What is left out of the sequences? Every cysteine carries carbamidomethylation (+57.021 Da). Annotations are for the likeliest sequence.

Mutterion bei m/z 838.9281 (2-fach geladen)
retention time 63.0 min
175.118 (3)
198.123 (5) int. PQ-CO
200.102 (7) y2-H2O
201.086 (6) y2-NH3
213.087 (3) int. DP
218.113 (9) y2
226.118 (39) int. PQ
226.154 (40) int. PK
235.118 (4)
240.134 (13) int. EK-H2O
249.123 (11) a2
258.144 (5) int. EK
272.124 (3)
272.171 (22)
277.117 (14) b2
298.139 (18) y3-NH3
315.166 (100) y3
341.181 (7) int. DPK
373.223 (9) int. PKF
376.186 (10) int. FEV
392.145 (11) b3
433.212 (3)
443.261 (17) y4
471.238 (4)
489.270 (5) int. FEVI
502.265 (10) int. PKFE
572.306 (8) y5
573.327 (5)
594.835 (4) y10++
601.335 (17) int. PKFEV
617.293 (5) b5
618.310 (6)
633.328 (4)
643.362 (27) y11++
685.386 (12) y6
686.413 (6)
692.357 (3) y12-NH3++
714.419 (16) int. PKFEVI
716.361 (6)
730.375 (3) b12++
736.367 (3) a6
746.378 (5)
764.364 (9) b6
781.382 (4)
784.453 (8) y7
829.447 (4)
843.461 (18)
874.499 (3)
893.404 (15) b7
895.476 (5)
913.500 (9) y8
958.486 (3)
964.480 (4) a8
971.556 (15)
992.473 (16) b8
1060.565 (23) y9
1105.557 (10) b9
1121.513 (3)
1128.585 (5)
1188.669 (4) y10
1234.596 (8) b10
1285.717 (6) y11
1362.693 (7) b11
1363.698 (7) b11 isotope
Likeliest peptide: FEDPKFEVIEKPQA
Conf.: near certain, 99%
Calculated monoisotopic mass: 1675.8457 Da | Matched intensity: 81% | Cleavages seen: 11 of 13 | From protein: ATP synthase peripheral stalk subunit F6, mitochondrial (ATP5PF, P18859) | Residues: 95-108 | Observed mass: 1675.842 Da | Order not shown by the fragments: F1-E2, Q13-A14

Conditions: Taxon: Homo sapiens. Recorded for this sample: material: retinal pigment epithelium, organelle-enriched fraction; clinical group: early AMD (Minnesota Grading System stage 2). Enzymatic digestion was performed using trypsin. For these measurements the instrument was Orbitrap Fusion Lumos.